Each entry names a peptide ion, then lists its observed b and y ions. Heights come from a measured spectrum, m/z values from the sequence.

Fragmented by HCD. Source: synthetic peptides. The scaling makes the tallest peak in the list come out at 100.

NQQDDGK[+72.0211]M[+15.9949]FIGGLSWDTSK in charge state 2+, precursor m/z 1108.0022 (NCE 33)
1844.837 | 2.1 y16+
1729.810 | 1.5 y15+
1614.783 | 2.9 y14+
1357.646 | 11.3 y12+
1210.610 | 25.0 y11+
1152.463 | 2.3 b9+
1063.542 | 27.7 y10+
1005.394 | 1.8 b8+
950.458 | 100.0 y9+
893.436 | 21.1 y8+
858.359 | 3.3 b7+
836.415 | 9.8 y7+
723.331 | 41.1 y6+
658.243 | 2.8 b6+
636.299 | 22.2 y5+
601.221 | 3.9 b5+
486.194 | 3.6 b4+
450.219 | 29.1 y4+
371.167 | 7.7 b3+
335.193 | 23.3 y3+
243.109 | 19.2 b2+
234.145 | 13.0 y2+
147.113 | 7.6 y1+

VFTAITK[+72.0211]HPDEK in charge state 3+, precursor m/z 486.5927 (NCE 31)
1110.579 | 0.4 y9+
1039.542 | 4.4 y8+
926.458 | 19.3 y7+
825.410 | 6.2 y6+
679.851 | 10.4 y11++
625.294 | 15.9 y5+
606.317 | 11.8 y10++
555.793 | 6.4 y9++
534.298 | 100.0 b9++
520.275 | 11.7 y8++
488.235 | 25.0 y4+
463.733 | 4.0 y7++
419.229 | 1.7 b4+
413.209 | 1.8 y6++
391.182 | 4.6 y3+
313.151 | 1.3 y5++
276.155 | 34.9 y2+
247.144 | 14.9 b2+
147.113 | 25.3 y1+

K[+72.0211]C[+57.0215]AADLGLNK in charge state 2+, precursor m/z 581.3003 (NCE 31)
801.446 | 100.0 y8+
731.339 | 1.7 b6+
730.409 | 25.9 y7+
659.372 | 32.7 y6+
544.345 | 24.2 y5+
503.228 | 6.5 b4+
481.242 | 4.4 y9++
451.226 | 12.5 b8++
431.261 | 49.8 y4+
401.227 | 17.5 y8++
394.684 | 5.0 b7++
374.240 | 18.9 y3+
361.154 | 14.2 b2+
330.190 | 53.0 y6++
261.156 | 86.6 y2+
147.113 | 94.1 y1+

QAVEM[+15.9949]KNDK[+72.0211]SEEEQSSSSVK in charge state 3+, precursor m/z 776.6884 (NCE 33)
1625.714 | 10.6 y14+
1511.671 | 10.2 y13+
1396.644 | 15.4 y12+
1196.528 | 100.0 y11+
1132.530 | 3.2 b9+
1109.496 | 59.5 y10+
1100.500 | 11.4 y19++
1091.476 | 17.5 b19++
1064.981 | 24.7 y18++
1015.447 | 21.1 y17++
998.426 | 5.9 b17++
980.453 | 86.5 y9+
950.926 | 20.7 y16++
932.414 | 53.9 b8+
877.408 | 23.7 y15++
851.411 | 89.4 y8+
803.849 | 2.9 b13++
756.339 | 3.0 y13++
722.368 | 53.5 y7+
698.826 | 4.6 y12++
610.285 | 2.4 b10++
598.768 | 2.4 y11++
594.309 | 84.8 y6+
507.277 | 39.0 y5+
428.214 | 3.5 b4+
420.245 | 26.7 y4+
333.213 | 26.0 y3+
299.171 | 23.7 b3+
246.181 | 14.5 y2+
200.103 | 41.6 b2+
147.113 | 40.0 y1+

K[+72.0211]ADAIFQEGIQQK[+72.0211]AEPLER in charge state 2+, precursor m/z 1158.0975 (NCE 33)
1744.886 | 92.2 y14+
1597.818 | 46.7 y13+
1469.759 | 62.1 y12+
1340.717 | 80.6 y11+
1283.695 | 16.6 y10+
1170.611 | 50.4 y9+
1042.553 | 24.7 y8+
914.494 | 30.9 y7+
718.377 | 12.1 b6+
714.378 | 33.0 y6+
643.341 | 17.9 y5+
571.309 | 12.9 b5+
514.298 | 100.0 y4+
458.225 | 79.6 b4+
387.187 | 81.1 b3+
304.162 | 14.5 y2+
272.160 | 27.2 b2+
175.119 | 34.5 y1+

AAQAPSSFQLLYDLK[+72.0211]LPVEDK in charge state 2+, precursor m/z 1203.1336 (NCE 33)
1645.905 | 2.6 y13+
1517.846 | 6.6 y12+
1404.762 | 9.7 y11+
1291.678 | 16.0 y10+
1128.615 | 10.3 y9+
1114.589 | 2.6 b11+
1013.588 | 11.0 y8+
1001.505 | 2.7 b10+
900.504 | 8.4 y7+
888.421 | 4.1 b9+
700.388 | 22.3 y6+
613.294 | 2.5 b7+
587.304 | 100.0 y5+
490.251 | 2.4 y4+
391.182 | 10.2 y3+
342.177 | 11.7 b4+
271.140 | 39.2 b3+
262.140 | 8.0 y2+
147.113 | 6.1 y1+
143.081 | 6.9 b2+
136.074 | 3.4 immonium Y

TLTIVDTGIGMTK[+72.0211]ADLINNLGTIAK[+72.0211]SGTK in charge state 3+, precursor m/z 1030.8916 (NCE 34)
1687.922 | 9.9 y16+
1388.774 | 17.3 y13+
1275.690 | 58.3 y12+
1161.647 | 20.7 y11+
1047.604 | 28.9 y10+
934.520 | 100.0 y9+
914.519 | 10.7 b9+
877.499 | 12.0 y8+
776.451 | 20.6 y7+
663.367 | 64.2 y6+
592.330 | 32.7 y5+
528.339 | 15.1 b5+
429.271 | 14.1 b4+
392.214 | 53.3 y4+
316.187 | 22.2 b3+
305.182 | 13.5 y3+
248.160 | 10.1 y2+
215.139 | 38.3 b2+
147.113 | 7.2 y1+

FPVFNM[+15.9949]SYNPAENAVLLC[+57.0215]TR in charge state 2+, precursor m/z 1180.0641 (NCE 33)
1116.482 | 14.7 b9+
491.265 | 15.9 b4+
344.197 | 47.5 b3+
276.167 | 18.1 y2+
245.128 | 50.6 b2+
175.119 | 100.0 y1+

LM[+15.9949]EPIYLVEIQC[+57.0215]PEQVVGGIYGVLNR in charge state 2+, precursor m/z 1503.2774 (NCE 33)
1500.817 | 97.0 y14+
1274.722 | 22.6 y12+
1146.663 | 26.6 y11+
1104.565 | 16.1 b9+
1047.595 | 61.9 y10+
975.522 | 21.6 b8+
948.526 | 100.0 y9+
891.505 | 28.6 y8+
876.454 | 34.6 b7+
763.370 | 51.0 b6+
721.399 | 57.9 y6+
600.306 | 23.2 b5+
558.336 | 39.6 y5+
501.314 | 6.8 y4+
487.222 | 13.1 b4+
402.246 | 33.9 y3+
390.169 | 62.5 b3+
289.162 | 17.0 y2+
261.127 | 30.7 b2+
175.119 | 31.1 y1+

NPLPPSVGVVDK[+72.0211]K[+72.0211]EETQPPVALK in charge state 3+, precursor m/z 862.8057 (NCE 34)
1475.810 | 2.9 b13+
1311.715 | 3.6 y11+
1275.694 | 8.0 b12+
1131.615 | 4.6 y20++
1111.599 | 18.2 y10+
1075.578 | 6.7 b11+
982.557 | 11.2 y9+
960.551 | 5.1 b10+
863.467 | 32.1 y14++
861.483 | 9.1 b9+
853.514 | 7.9 y8+
762.414 | 2.5 b8+
752.466 | 3.6 y7+
705.393 | 7.5 b7+
624.408 | 100.0 y6+
527.355 | 9.5 y5+
331.234 | 17.1 y3+
325.187 | 19.0 b3+
260.197 | 7.1 y2+
212.103 | 13.3 b2+
147.113 | 13.9 y1+

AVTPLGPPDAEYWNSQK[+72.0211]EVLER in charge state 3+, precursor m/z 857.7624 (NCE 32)
1360.686 | 13.8 y10+
1211.594 | 11.8 b12+
1174.606 | 28.1 y9+
1150.563 | 11.7 y19++
1134.563 | 9.8 b20++
1060.563 | 41.8 y8+
1048.531 | 17.2 b11+
1016.984 | 22.7 y16++
973.531 | 34.8 y7+
845.473 | 67.8 y6+
645.357 | 75.5 y5+
636.372 | 2.9 b7+
539.319 | 26.0 b6+
530.785 | 18.5 y8++
516.314 | 35.7 y4+
482.297 | 5.8 b5+
423.240 | 2.6 y6++
417.246 | 65.5 y3+
369.213 | 12.0 b4+
304.162 | 28.9 y2+
272.160 | 48.5 b3+
175.119 | 95.1 y1+
171.113 | 100.0 b2+

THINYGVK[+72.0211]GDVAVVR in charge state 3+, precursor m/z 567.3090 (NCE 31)
1256.627 | 1.0 b11+
915.526 | 34.5 y8+
785.394 | 24.6 b7+
715.410 | 65.3 y7+
686.326 | 34.8 b6+
658.388 | 37.5 y6+
629.304 | 100.0 b5+
628.817 | 11.1 b11++
579.283 | 3.7 b10++
466.241 | 18.0 b4+
458.267 | 29.5 y8++
444.293 | 47.8 y4+
373.256 | 16.0 y3+
352.198 | 23.0 b3+
315.156 | 11.4 b5++
274.187 | 12.3 y2+
239.114 | 6.3 b2+
175.119 | 95.9 y1+